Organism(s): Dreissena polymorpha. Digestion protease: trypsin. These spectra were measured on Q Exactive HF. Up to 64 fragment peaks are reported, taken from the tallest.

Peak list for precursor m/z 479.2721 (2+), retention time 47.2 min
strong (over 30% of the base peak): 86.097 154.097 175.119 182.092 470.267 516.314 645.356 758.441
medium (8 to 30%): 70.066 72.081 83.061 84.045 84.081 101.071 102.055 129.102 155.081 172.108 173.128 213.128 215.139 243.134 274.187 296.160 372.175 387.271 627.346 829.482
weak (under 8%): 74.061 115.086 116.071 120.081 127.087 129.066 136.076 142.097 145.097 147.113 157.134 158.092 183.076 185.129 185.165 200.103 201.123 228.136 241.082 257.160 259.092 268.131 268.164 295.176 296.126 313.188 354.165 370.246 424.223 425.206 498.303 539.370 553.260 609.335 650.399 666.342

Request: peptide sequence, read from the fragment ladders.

Charge 2+ and m/z 479.2721 put the neutral mass of the precursor at 956.530 Da.

y series read C-terminus first; origin at water plus a proton (19.018):
y1 175.119: +156.101 = R
y2 274.187: +99.068 = V
y3 387.271: +113.084 = L/I
y4 516.314: +129.043 = E
y5 645.356: +129.042 = E
y6 758.441: +113.085 = L/I
y7 829.482: +71.041 = A
Final y -> MH+: 128.05 = Q

b series, N-terminal residue first, counted from a proton (1.007):
b2 200.103: +199.096 = a mass that would fit A + Q
b3 313.188: +113.085 = L/I

The peptide matched here is QALEELVR; its mass is calculated as 956.529 Da. The ladders do not distinguish L from I.

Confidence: 0.99
Annotated peaks: 72.081: immonium V | 84.045: immonium E-H2O | 86.097: immonium L/I | 101.071: a(1)+ | 102.055: immonium E | 157.134: internal AL-CO | 158.092: y(1)-NH3+ | 172.108: a(2)+ | 175.119: y(1)+ | 182.092: b(2)-H2O+ | 183.076: b(2)-NH3+ | 185.129: internal AL | 200.103: b(2)+ | 215.139: internal LE-CO | 241.082: internal EE-H2O | 243.134: internal LE | 257.160: y(2)-NH3+ | 259.092: internal EE | 274.187: y(2)+ | 295.176: b(3)-H2O+ | 296.160: b(3)-NH3+ | 313.188: b(3)+ | 354.165: internal LEE-H2O | 370.246: y(3)-NH3+ | 372.175: internal LEE | 387.271: y(3)+ | 424.223: b(4)-H2O+ | 425.206: b(4)-NH3+ | 470.267: parent-H2O++ | 498.303: y(4)-H2O+ | 516.314: y(4)+ | 553.260: b(5)-H2O+ | 627.346: y(5)-H2O+ | 645.356: y(5)+ | 666.342: b(6)-H2O+ | 758.441: y(6)+ | 829.482: y(7)+